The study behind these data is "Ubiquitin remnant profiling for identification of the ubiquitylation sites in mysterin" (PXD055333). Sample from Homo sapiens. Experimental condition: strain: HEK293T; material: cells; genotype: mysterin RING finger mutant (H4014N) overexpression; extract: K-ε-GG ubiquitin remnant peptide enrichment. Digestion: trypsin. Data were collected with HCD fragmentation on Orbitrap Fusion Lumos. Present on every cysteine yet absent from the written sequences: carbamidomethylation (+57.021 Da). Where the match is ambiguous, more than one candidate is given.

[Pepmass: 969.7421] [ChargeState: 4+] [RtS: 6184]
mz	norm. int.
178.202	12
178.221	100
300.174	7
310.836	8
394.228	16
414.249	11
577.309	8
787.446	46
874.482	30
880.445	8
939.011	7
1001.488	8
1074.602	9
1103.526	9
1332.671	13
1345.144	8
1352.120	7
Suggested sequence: IDGAVIPDHWLDPSAVWEVK[+114.0429]CADLSLSPIYPAAR (0.60)
Neutral mass: 3874.939 Da
Explained peaks:
414.249: y4
577.309: y5
787.446: y7
394.228: y7^2
874.482: y8
1074.602: y10
1332.671: b12
1001.488: b18^2
1345.144: b23^2
300.174: internal-WL